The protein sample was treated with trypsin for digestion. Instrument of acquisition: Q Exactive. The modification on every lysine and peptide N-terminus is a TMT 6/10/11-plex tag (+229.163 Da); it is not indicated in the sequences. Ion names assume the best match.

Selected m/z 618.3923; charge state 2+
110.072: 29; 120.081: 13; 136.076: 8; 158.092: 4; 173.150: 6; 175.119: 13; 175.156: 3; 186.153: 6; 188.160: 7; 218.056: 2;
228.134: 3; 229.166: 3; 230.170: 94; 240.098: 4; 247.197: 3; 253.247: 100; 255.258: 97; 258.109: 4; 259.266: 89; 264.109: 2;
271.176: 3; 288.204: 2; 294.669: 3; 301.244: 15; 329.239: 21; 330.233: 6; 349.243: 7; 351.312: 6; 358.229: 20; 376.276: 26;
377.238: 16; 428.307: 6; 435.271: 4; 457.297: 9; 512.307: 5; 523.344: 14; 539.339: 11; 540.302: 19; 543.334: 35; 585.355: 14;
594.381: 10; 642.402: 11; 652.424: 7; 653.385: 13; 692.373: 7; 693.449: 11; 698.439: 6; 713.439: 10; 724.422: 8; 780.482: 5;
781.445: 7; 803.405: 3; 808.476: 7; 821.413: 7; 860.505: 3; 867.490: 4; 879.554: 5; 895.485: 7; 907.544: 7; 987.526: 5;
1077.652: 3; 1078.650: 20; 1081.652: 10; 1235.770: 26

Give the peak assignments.
m/z 376.276: y1
m/z 523.344: y2
m/z 594.381: y3
m/z 693.449: y4
m/z 808.476: y5
m/z 907.544: y6
m/z 329.239: b1
m/z 428.307: b2
m/z 543.334: b3
m/z 642.402: b4
m/z 713.439: b5
m/z 860.505: b6
m/z 301.244: a1
m/z 1235.770: p
m/z 120.081: F immonium
m/z 230.170: whole tag

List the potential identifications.
1) VVDVAFK (0.99)